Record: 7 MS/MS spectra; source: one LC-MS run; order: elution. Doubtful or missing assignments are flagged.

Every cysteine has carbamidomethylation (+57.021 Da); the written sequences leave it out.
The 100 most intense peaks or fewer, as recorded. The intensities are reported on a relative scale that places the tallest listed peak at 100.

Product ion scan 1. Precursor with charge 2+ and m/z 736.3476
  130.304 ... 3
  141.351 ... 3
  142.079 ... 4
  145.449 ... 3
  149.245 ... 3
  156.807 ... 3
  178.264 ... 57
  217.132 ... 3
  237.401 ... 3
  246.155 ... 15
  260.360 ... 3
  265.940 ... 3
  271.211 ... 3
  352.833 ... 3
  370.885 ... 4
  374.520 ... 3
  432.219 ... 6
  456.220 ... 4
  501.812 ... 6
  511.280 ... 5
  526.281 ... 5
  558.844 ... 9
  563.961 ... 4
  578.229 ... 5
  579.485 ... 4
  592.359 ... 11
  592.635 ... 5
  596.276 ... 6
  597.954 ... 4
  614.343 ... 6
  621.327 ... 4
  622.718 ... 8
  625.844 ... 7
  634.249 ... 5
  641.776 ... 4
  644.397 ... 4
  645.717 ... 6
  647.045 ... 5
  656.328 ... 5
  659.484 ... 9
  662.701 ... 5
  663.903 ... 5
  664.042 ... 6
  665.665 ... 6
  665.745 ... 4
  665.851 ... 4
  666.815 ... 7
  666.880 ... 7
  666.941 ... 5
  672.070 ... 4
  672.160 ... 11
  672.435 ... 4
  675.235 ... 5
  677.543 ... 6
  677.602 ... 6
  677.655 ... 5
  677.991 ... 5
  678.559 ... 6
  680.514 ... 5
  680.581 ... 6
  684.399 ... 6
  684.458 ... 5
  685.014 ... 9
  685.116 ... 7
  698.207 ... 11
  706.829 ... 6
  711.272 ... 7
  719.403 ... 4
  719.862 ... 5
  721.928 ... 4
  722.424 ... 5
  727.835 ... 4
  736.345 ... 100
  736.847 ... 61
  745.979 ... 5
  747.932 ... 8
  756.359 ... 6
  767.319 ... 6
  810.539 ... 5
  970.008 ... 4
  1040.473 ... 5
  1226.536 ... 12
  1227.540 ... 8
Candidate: AGSRPQSPSGDADAR
Match probability: 60%
Not ruled out: another sequence or form 40%
Ion assignments:
- 246.155: y2
- 432.219: y4
- 727.835: prec-NH3²⁺
- 736.345: prec²⁺
- 736.847: prec²⁺ iso1
- 1040.473: b11
- 1226.536: b13
- 1227.540: b13 iso1

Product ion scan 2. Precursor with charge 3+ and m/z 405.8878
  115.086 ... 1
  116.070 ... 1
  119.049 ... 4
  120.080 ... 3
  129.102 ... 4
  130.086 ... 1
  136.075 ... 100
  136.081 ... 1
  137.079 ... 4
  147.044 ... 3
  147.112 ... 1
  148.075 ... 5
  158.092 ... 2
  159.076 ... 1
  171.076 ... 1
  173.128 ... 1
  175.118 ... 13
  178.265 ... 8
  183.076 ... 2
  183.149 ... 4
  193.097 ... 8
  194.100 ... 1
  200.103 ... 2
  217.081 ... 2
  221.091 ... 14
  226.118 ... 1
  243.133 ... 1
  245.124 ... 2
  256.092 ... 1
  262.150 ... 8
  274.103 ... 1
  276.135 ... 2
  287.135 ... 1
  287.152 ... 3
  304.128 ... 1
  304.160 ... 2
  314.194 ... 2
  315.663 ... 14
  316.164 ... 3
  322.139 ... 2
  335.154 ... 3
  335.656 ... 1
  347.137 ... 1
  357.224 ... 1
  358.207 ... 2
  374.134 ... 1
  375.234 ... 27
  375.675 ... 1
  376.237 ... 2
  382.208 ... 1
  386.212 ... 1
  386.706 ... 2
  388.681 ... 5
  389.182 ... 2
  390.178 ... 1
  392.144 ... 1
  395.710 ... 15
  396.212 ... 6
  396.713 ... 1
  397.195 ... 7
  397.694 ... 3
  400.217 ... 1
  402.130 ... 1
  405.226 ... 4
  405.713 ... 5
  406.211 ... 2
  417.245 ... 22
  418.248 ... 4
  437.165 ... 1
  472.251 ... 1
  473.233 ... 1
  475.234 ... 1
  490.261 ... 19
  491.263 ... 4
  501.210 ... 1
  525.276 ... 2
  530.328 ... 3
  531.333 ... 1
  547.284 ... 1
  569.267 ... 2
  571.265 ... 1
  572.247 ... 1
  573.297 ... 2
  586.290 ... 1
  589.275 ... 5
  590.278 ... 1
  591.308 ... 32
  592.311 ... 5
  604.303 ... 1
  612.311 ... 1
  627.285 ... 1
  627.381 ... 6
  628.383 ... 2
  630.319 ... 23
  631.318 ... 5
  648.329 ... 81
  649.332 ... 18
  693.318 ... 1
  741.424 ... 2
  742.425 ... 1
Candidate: AQM(ox)KNPILER
Match probability: 90%
Elemental formula: C51H90N16O16S
Ion assignments:
- 158.092: y1-NH3
- 175.118: y1
- 183.076: b2-NH3
- 200.103: b2
- 287.135: y2-NH3
- 304.160: y2
- 314.194: y5²⁺
- 335.154: b6-NH3²⁺
- 335.656: b6-NH3²⁺ iso1
- 347.137: b3
- 382.208: y9³⁺
- 417.245: y3
- 418.248: y3 iso1
- 475.234: b4
- 525.276: b5-CH4SO
- 530.328: y4
- 531.333: y4 iso1
- 571.265: b5-H2O
- 572.247: b5-NH3
- 589.275: b5
- 590.278: b5 iso1
- 627.381: y5
- 628.383: y5 iso1
- 741.424: y6
- 742.425: y6 iso1
Likely also present: YGTDLSR (2+, m/z 406.20): b2 221.091, y2 262.150, b3 322.139, y3 375.234, b4 437.165, y4 490.261, y5 591.308, y6 648.329

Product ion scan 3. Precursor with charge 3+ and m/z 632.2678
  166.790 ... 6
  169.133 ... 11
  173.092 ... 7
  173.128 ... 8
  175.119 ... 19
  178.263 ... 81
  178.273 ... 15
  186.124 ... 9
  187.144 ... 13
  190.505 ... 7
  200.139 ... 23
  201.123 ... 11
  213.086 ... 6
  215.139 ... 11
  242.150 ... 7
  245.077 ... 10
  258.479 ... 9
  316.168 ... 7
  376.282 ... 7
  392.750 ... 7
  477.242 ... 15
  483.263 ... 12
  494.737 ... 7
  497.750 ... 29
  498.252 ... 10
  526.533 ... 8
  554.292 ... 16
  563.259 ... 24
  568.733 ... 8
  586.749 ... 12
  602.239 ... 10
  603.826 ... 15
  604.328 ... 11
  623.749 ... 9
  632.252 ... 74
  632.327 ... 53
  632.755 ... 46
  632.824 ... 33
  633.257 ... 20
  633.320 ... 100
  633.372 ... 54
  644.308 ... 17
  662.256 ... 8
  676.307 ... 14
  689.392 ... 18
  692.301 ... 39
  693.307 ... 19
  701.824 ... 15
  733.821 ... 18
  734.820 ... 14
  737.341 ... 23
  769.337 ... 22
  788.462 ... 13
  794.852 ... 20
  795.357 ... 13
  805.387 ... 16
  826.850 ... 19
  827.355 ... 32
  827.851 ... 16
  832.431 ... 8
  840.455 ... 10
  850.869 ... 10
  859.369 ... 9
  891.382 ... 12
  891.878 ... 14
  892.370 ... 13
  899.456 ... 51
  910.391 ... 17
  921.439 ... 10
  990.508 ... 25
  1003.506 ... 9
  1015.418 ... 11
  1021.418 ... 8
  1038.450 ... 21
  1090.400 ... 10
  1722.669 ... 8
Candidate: (ac)-AEDADM(ox)RNELEEMQR
Match probability: 99%
Elemental formula: C73H119N23O32S2
Ion assignments:
- 175.119: y1
- 563.259: y4
- 644.308: y10-CH4SO²⁺
- 676.307: y10²⁺
- 692.301: y5
- 693.307: y5 iso1
- 701.824: y11-CH4SO²⁺
- 733.821: y11²⁺
- 737.341: y12-CH4SO²⁺
- 769.337: y12²⁺
- 794.852: y13-CH4SO²⁺
- 795.357: y13-CH4SO²⁺ iso1
- 805.387: y6
- 826.850: y13²⁺
- 827.355: y13²⁺ iso1
- 827.851: y13²⁺ iso2
- 859.369: y14-CH4SO²⁺
- 891.382: y14²⁺
- 891.878: y14²⁺ iso1
- 1090.400: b9

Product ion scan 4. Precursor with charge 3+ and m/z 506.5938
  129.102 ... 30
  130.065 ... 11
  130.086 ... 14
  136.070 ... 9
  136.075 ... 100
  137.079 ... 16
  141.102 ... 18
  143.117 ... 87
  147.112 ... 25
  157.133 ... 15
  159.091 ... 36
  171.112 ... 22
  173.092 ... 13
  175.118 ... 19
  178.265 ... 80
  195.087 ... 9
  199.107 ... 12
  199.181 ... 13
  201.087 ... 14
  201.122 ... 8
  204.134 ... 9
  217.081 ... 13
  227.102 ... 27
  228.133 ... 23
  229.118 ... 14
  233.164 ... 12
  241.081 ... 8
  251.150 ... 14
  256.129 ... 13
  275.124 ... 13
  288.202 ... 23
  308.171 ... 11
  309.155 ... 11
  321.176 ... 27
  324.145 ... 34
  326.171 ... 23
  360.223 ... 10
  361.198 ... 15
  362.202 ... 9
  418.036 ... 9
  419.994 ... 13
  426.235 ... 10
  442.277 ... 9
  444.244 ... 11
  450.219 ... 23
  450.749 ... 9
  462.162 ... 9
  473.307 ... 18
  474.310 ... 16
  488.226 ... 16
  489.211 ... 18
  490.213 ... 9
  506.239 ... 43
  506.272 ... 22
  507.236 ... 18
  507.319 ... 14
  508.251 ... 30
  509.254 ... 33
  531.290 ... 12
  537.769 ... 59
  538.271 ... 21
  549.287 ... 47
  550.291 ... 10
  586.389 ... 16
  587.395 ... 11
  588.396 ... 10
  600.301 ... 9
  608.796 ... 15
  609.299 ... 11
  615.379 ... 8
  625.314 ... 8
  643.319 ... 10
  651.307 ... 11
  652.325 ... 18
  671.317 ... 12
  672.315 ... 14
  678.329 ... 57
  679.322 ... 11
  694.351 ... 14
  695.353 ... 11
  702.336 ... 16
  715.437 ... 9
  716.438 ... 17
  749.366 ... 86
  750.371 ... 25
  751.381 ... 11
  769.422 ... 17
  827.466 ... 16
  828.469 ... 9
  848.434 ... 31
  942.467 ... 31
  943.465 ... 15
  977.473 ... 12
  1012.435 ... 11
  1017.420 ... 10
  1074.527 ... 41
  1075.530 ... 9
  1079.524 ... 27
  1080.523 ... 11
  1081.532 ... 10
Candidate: GLSSVPEVAEVESSK
Match probability: 99%
Elemental formula: C64H108N16O26
Ion assignments:
- 129.102: y1-H2O
- 130.086: y1-NH3
- 143.117: a2
- 147.112: y1
- 171.112: b2
- 321.176: y3
- 326.171: int. VPE
- 426.235: b5-H2O
- 444.244: b5
- 450.219: y4
- 537.769: y10²⁺
- 538.271: y10²⁺ iso1
- 549.287: y5
- 550.291: y5 iso1
- 625.314: int. PEVAEV
- 652.325: b7-H2O
- 678.329: y6
- 749.366: y7
- 750.371: y7 iso1
- 751.381: y7 iso2
- 848.434: y8
- 977.473: y9
- 1074.527: y10
- 1075.530: y10 iso1
Likely also present: HLQEYQELLNVK (3+, m/z 505.27): b2 251.150, y3 360.223, y4 473.307, b4 508.251, y5 586.389, b5 671.317, y6 715.437

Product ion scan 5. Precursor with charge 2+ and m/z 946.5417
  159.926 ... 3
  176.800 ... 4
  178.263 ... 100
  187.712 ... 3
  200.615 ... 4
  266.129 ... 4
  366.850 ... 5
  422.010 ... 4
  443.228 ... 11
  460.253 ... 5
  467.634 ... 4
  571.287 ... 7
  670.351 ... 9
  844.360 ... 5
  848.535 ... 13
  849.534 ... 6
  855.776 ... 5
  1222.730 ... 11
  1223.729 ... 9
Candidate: (pyro)-QAFLQVFVQPHIIQLK
Match probability: 90%
Elemental formula: C92H142N22O21
Ion assignments:
- 443.228: b4
- 460.253: int. AFLQ
- 571.287: b5
- 670.351: b6
- 848.535: y7
- 849.534: y7 iso1
- 1222.730: y10
- 1223.729: y10 iso1

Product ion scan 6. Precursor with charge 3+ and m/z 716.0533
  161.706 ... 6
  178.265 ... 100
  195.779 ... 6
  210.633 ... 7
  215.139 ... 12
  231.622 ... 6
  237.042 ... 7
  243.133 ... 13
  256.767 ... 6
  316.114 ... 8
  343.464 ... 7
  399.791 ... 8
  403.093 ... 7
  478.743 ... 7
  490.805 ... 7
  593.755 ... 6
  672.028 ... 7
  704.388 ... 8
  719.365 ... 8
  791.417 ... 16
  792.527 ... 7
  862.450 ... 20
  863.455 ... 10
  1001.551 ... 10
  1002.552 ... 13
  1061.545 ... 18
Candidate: LESTVLSILEAQASTLVDEK
Match probability: 90%
Elemental formula: C93H160N22O35
Ion assignments:
- 215.139: a2
- 243.133: b2
- 704.388: y6
- 791.417: y7
- 862.450: y8
- 863.455: y8 iso1
- 1061.545: y10

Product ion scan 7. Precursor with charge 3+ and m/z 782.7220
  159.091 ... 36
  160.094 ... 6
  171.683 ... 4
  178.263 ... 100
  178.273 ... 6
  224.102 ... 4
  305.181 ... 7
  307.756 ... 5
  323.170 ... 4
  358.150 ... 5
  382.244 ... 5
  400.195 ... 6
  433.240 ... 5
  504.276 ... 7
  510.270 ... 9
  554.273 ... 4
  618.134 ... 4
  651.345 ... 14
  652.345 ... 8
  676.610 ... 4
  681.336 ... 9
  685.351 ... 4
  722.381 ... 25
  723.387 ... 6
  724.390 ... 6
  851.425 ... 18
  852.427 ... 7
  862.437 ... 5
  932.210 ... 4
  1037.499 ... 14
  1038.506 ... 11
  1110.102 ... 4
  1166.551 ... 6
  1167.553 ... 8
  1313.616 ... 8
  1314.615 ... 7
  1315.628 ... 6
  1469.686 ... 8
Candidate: (pyro)-QIVWNGPVGVFEWEAFAQGTK
Match probability: 99%
Elemental formula: C112H156N26O30
Ion assignments:
- 159.091: Imm-W
- 160.094: Imm-W iso1
- 305.181: y3
- 358.150: int. WNG
- 400.195: int. VWN
- 433.240: y4
- 504.276: y5
- 510.270: b4
- 651.345: y6
- 652.345: y6 iso1
- 681.336: b6
- 722.381: y7
- 723.387: y7 iso1
- 851.425: y8
- 852.427: y8 iso1
- 1037.499: y9
- 1038.506: y9 iso1
- 1166.551: y10
- 1167.553: y10 iso1
- 1313.616: y11
- 1314.615: y11 iso1
- 1315.628: y11 iso2

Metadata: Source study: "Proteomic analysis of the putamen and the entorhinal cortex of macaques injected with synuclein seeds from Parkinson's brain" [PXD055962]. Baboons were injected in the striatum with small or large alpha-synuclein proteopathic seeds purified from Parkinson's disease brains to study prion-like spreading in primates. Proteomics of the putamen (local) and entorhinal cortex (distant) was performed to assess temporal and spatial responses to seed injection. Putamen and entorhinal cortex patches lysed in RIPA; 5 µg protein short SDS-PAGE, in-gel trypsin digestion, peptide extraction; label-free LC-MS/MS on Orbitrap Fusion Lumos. Recorded for this sample: organism: Papio (baboon). Proteolytic enzyme: trypsin. Mass spectrometer: Orbitrap Fusion Lumos. Fragmentation method: HCD.